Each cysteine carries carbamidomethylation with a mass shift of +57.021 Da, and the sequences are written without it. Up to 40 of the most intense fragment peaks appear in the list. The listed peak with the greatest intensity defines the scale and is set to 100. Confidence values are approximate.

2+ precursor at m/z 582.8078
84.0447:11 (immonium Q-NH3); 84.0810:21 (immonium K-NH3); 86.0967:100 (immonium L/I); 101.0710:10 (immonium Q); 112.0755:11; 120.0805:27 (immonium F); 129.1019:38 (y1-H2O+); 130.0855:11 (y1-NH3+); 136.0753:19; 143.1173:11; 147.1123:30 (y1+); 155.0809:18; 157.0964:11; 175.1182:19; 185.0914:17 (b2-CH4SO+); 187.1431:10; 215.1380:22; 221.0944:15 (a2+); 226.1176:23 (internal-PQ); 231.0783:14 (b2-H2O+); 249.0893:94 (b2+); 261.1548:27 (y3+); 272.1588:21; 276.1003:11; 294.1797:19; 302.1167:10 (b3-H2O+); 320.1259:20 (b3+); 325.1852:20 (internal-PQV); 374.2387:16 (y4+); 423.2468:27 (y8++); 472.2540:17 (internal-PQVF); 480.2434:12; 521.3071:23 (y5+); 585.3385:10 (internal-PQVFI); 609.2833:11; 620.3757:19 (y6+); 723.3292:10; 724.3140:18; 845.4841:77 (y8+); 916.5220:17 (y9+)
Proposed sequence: M(ox)TAPQVFIGGK
Est. probability: 0.99
Modifications: oxidation on M1
Share of listed intensity explained: 76%
Backbone bonds with an ion: 7 of 10
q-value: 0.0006
Order not shown by the fragments: M1-T2, P4-Q5

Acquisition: For digestion, trypsin was used. Run on Q Exactive Plus, fragmented with HCD.